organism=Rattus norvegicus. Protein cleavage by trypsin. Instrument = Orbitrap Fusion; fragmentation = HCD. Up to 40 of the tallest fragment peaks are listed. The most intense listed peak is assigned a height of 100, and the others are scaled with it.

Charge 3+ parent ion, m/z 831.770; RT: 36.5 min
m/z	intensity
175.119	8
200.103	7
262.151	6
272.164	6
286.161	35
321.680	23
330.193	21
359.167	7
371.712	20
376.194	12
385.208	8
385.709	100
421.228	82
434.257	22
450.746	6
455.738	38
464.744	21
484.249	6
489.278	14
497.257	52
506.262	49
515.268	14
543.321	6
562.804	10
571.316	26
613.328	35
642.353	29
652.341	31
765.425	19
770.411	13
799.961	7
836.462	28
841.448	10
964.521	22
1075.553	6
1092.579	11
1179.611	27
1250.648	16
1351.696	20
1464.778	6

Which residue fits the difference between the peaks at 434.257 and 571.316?
The two peaks differ by 137.059; this matches histidine (H), residue mass 137.059.

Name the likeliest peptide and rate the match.
* [+304.2071]-EHAQASTLTASQQAIYLNSR - very high

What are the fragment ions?
m/z 175.119: y1+
m/z 200.103: int. AQ
m/z 262.151: y2+
m/z 286.161: b2++
m/z 321.680: b3++
m/z 359.167: y3-NH3+
m/z 376.194: y3+
m/z 385.709: b4++
m/z 421.228: b5++
m/z 434.257: b1+
m/z 455.738: b6-H2O++
m/z 464.744: b6++
m/z 489.278: y4+
m/z 506.262: b7-H2O++
m/z 515.268: b7++
m/z 543.321: a2+
m/z 562.804: b8-H2O++
m/z 571.316: b2+
m/z 613.328: b9-H2O++
m/z 642.353: b3+
m/z 652.341: y5+
m/z 765.425: y6+
m/z 770.411: b4+
m/z 836.462: y7+
m/z 841.448: b5+
m/z 964.521: y8+
m/z 1075.553: y9-NH3+
m/z 1092.579: y9+
m/z 1179.611: y10+
m/z 1250.648: y11+
m/z 1351.696: y12+
m/z 1464.778: y13+